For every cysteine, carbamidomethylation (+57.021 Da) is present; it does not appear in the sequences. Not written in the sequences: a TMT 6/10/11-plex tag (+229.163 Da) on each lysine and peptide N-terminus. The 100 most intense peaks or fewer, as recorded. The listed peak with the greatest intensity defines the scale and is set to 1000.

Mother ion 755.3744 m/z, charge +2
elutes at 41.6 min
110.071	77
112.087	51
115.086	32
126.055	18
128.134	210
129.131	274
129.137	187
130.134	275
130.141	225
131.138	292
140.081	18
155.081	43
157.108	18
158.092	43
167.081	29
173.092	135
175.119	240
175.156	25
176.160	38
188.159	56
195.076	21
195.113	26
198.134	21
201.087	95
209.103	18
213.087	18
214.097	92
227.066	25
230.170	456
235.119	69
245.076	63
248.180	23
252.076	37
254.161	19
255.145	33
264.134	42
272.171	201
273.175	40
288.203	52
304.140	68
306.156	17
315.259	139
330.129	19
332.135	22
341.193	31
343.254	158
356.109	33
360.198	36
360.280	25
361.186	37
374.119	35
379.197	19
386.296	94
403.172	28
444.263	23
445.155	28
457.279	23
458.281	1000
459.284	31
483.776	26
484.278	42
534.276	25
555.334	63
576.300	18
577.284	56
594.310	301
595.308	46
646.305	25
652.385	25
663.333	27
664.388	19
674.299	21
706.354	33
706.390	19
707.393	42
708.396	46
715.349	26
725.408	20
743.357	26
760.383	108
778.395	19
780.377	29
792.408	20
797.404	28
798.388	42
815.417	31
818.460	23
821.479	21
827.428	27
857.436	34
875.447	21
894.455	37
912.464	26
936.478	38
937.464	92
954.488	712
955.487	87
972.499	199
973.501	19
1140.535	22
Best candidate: LDPPPS(ph)PHANR
Chance of being right: 99%
Mods: phosphorylation on S6 | Calculated monoisotopic mass: 1508.7340 Da | Precursor error: +0.2 ppm | Share of listed intensity explained: 67% | Bond coverage: 7 of 10 | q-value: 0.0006 | Protein's organism: Homo sapiens | Neutral mass: 1508.734 Da | Stretches of unproven order: P5-S6, P7-H8, A9-N10
Explained peaks: 110.071 -> immonium H; 112.087 -> immonium R-NH3; 128.134 -> tag reporter; 129.131 -> tag reporter; 129.137 -> tag reporter; 130.134 -> tag reporter; 130.141 -> tag reporter; 131.138 -> tag reporter; 157.108 -> y1-H2O; 158.092 -> y1-NH3; 175.119 -> y1; 195.113 -> internal PP; 209.103 -> internal HA; 213.087 -> internal DP; 230.170 -> intact tag; 235.119 -> internal PH; 306.156 -> internal PHA; 315.259 -> a1; 343.254 -> b1; 360.198 -> y3; 458.281 -> b2; 459.284 -> b2+i; 555.334 -> b3; 577.284 -> y5-NH3; 594.310 -> y5; 595.308 -> y5+i; 652.385 -> b4; 663.333 -> y6-H3PO4; 706.390 -> p-H3PO4(2+); 760.383 -> y7-H3PO4; 818.460 -> b6-H3PO4; 857.436 -> y8-H3PO4; 954.488 -> y9-H3PO4; 955.487 -> y9-H3PO4+i

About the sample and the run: The sample material stems from Homo sapiens. Peptides were generated by digestion with trypsin. Instrument: Q Exactive.